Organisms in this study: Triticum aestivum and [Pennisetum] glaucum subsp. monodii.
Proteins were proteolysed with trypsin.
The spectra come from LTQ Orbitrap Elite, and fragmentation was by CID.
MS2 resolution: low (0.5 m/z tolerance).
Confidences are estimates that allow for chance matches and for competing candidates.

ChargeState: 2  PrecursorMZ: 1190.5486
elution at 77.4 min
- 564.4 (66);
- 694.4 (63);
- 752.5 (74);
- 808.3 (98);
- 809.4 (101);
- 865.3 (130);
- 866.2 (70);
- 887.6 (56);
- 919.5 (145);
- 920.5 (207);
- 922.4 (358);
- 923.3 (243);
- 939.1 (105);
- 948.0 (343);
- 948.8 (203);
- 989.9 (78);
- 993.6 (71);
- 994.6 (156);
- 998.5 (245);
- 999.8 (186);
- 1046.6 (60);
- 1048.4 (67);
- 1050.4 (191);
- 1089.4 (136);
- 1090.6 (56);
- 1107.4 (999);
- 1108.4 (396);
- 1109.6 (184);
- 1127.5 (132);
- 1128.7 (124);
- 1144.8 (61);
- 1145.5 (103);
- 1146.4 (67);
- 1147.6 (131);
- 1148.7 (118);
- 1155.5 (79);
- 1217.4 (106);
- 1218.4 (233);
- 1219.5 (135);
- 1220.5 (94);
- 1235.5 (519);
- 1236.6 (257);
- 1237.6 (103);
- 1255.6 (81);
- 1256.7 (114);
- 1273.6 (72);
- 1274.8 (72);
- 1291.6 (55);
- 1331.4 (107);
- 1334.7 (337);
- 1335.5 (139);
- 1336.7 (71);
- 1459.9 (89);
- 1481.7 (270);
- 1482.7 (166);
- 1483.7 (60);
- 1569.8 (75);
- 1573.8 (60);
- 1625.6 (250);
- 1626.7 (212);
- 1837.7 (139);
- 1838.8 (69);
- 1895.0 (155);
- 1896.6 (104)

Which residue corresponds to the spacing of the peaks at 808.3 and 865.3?
The residue matching the gap of 57.0 is glycine (G), residue mass 57.0.

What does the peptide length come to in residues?
28 amino acid residues.

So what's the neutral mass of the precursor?
In daltons, 2379.083, from (m/z − 1.00728) × 2.

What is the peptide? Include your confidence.
AVDVTGPDGSFVQGGAGGGGGGGGFGSR
Chance of being right: 0.99
Alternative assignments: -

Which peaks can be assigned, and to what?
694.4 [y8]; 808.3 [y10 +GG]; 865.3 [y11 +G]; 922.4 [y12 +G]; 993.6 [y13 +A]; 1050.4 [y14 +G]; 1107.4 [y15 +G]; 1235.5 [y16 +Q]; 1334.7 [y17 +V]; 1481.7 [y18 +F]; 1625.6 [y20 +GS]; 1837.7 [y22 +PD]; 919.5 [y22^2+]; 1895.0 [y23 +G]; 948.0 [y23^2+]; 998.5 [y24^2+ +T]; 1046.6 [b11]; 1145.5 [b12 +V]; 1273.6 [b13 +Q]; 1089.4 [y15-H2O]; 1217.4 [y16-H2O]; 939.1 [y23-H2O^2+]; 1127.5 [b12-H2O]; 1255.6 [b13-H2O]; 1256.7 [b13-NH3]; 866.2 [y11 isotope]; 923.3 [y12 isotope]; 1108.4 [y15 isotope]; 1146.4 [b12 isotope]; 1236.6 [y16 isotope]; 1274.8 [b13 isotope]; 1482.7 [y18 isotope]; 1626.7 [y20 isotope]; 1838.8 [y22 isotope]

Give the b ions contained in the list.
b11, b12 and b13.

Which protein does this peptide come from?
Uncharacterized protein (A0A3B6PF71, Triticum aestivum), residues 61 to 88; the same sequence is also encoded elsewhere (other genes: 2).

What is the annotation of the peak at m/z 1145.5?
The peak at m/z 1145.5 comes from b12, that is, the first 12 residues (AVDVTGPDGSFV), charge 1+.